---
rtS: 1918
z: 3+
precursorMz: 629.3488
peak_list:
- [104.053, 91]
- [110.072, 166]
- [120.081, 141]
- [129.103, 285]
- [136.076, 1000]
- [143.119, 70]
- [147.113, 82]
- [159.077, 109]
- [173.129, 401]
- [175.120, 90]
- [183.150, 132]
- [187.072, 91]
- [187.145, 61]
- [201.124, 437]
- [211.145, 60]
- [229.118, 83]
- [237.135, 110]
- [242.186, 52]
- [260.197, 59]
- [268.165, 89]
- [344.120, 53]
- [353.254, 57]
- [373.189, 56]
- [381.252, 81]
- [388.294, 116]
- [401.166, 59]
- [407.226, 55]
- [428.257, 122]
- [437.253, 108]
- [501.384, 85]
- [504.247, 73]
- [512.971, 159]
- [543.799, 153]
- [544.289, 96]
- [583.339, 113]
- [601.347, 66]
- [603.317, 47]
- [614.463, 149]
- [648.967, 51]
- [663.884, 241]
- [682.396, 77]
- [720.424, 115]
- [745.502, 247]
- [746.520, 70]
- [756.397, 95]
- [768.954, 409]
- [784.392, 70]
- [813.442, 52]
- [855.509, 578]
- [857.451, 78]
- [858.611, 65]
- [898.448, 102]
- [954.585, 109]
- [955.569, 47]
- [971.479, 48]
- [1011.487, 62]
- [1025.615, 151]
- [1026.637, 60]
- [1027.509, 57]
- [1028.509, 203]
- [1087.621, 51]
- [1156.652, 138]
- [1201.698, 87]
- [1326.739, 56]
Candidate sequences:
1. DAYPLGLMAVPEKQVVR: 99%
Modifications: none; Formula: C85H140N22O24S; Calculated monoisotopic mass: 1885.0132 Da; Precursor mass error: +6.0 ppm; Explained intensity: 42%; Bonds covered: 9 of 16; Observed mass: 1885.025 Da; Order not shown by the fragments: D1-A2, G6-L7, P11-V16
Assignments: 104.053 = imm M | 136.076 = imm Y | 159.077 = a2 | 175.120 = y1 | 187.072 = b2 | 268.165 = PLG internal | 373.189 = GLMA internal | 381.252 = PLGL internal | 428.257 = y7++ | 512.971 = y14+++ | 663.884 = y12++ | 720.424 = y13++ | 768.954 = y14++ | 855.509 = y7 | 954.585 = y8 | 1025.615 = y9 | 1156.652 = y10
Looks chimeric with: SIVHPSYNSNTLNNDIMLIKLK, charge 4, m/z 629.35; its peaks: 147.113 = y1 | 201.124 = b2 | 260.197 = y2 | 388.294 = y3 | 437.253 = b4 | 614.463 = y5 | 745.502 = y6 | 898.448 = b8 | 1201.698 = y10

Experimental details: Species sampled: Desulfofundulus sp. TPOSR. Cleavage enzyme: trypsin. Acquisition details: instrument Orbitrap Exploris 480, fragmentation HCD.